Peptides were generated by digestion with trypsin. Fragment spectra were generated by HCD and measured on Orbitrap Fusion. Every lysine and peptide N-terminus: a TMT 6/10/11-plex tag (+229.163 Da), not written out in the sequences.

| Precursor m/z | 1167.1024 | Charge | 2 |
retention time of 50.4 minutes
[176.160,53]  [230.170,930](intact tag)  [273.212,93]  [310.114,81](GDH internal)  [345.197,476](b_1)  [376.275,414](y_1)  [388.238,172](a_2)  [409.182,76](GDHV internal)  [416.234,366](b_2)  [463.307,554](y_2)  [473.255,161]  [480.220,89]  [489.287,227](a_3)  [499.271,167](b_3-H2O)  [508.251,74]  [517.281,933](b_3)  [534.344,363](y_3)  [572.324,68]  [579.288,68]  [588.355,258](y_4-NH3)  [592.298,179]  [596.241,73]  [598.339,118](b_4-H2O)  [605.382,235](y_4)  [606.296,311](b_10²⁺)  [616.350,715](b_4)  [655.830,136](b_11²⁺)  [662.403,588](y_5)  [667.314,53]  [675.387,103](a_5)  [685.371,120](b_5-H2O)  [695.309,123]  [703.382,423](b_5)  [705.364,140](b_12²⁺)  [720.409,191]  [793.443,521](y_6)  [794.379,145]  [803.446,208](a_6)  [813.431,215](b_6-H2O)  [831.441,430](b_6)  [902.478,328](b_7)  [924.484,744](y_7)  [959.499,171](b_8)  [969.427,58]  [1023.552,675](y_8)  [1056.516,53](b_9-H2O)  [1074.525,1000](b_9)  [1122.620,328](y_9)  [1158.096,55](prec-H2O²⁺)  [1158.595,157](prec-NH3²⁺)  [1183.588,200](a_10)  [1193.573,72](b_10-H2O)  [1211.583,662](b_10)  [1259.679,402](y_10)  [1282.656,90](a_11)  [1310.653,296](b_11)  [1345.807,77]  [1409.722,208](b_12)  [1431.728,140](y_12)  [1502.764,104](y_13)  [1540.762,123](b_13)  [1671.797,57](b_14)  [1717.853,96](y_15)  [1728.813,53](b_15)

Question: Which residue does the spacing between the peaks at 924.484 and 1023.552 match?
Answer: Observed difference: 99.068. Matching residue: valine (V). Residue mass: 99.068.

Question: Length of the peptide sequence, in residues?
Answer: The peptide is 19 residues long.

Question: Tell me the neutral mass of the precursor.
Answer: The value is 2332.190 Da, the product of (m/z − 1.00728) and 2.

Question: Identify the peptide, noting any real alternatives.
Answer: {"DATVSQAGDHVVMMGAASK": 0.99}

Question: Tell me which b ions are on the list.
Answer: b1, b2, b3, b4, b5, b6, b7, b8, b9, b10, b11, b12, b13, b14 and b15.